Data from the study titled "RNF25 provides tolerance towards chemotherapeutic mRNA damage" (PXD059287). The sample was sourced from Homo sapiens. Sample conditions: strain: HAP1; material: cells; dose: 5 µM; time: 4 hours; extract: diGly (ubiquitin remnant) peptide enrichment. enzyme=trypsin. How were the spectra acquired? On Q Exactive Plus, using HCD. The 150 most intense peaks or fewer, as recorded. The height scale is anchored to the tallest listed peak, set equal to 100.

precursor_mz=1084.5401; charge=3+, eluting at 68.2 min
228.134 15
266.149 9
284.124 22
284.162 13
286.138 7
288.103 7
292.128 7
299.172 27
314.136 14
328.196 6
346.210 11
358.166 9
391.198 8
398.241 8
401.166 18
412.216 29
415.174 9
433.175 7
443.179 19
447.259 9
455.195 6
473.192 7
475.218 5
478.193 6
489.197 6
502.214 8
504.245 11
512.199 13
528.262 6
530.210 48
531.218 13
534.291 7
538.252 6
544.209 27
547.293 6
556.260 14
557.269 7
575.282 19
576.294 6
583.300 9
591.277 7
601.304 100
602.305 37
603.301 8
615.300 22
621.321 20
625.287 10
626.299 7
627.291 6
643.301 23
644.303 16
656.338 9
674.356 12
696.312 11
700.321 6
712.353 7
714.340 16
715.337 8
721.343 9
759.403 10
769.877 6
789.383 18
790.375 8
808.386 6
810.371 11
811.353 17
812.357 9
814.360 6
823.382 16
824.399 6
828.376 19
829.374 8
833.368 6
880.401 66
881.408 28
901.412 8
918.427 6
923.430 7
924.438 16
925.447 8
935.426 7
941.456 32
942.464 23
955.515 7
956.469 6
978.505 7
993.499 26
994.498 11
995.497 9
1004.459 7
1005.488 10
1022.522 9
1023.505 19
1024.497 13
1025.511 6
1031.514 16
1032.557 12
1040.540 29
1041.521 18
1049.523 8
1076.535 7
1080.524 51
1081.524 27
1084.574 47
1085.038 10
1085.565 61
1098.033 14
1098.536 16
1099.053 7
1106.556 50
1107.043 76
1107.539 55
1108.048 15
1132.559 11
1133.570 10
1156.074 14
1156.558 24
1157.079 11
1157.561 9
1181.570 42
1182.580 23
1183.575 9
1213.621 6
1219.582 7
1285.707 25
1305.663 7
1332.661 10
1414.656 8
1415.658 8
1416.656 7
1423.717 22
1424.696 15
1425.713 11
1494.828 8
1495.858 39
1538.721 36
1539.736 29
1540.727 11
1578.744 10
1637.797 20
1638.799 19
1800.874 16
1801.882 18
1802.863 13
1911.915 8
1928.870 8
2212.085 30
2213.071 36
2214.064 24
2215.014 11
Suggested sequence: SPTDEIANLVPSVQYVDK(gg)TSLGSDSSTQAK - 0.99
Modified residues: a diglycine remnant of ubiquitin on K18; Calculated monoisotopic mass: 3250.5841 Da; Matched intensity: 56%; Bond coverage: 21 of 29; Protein match: Adenylate cyclase type 9 (ADCY9, O60503); Position in protein: 1273-1302; Protein's organism: Homo sapiens; Neutral mass: 3250.598 Da; Residues whose order the peaks leave open: S1-T3, P11-Q14, S23-D24, Q28-K30
Peak assignments:
346.210: y3
447.259: y4
534.291: y5
621.321: y6
823.382: y8
880.401: y9
993.499: y10
1080.524: y11
1181.570: y12
591.277: y12^2
1423.717: y13
712.353: y13^2
1538.721: y14
769.877: y14^2
1637.797: y15
1800.874: y16
2212.085: y20
1106.556: y20^2
1156.074: y21^2
286.138: b3
401.166: b4
530.210: b5
643.301: b6
714.340: b7
828.376: b8
941.456: b9
1040.540: b10
603.301: y6-H2O
1911.915: y17-NH3
956.469: y17-NH3^2
1005.488: y18-H2O^2
1049.523: y19-NH3^2
1098.033: y20-NH3^2
512.199: b5-H2O
625.287: b6-H2O
696.312: b7-H2O
810.371: b8-H2O
811.353: b8-NH3
923.430: b9-H2O
924.438: b9-NH3
1022.522: b10-H2O
1023.505: b10-NH3
1305.663: b13-H2O
502.214: a5
615.300: a6
228.134: int NL
266.149: int VPS-H2O
284.162: int VPS
292.128: int QY
299.172: int IAN
314.136: int PTD
391.198: int VQY
398.241: int ANLV
443.179: int PTDE
556.260: int PTDEI
575.282: int PSVQY
674.356: int PSVQYV
531.218: b5 isotope
644.303: b6 isotope
715.337: b7 isotope
812.357: b8-NH3 isotope
829.374: b8 isotope
881.408: y9 isotope
925.447: b9-NH3 isotope
942.464: b9 isotope
994.498: y10 isotope
995.497: y10 2nd isotope
1081.524: y11 isotope
1098.536: y20-NH3^2 isotope
1182.580: y12 isotope
1183.575: y12 2nd isotope
1539.736: y14 isotope
1540.727: y14 2nd isotope
1638.799: y15 isotope
1801.882: y16 isotope
2213.071: y20 isotope
2214.064: y20 2nd isotope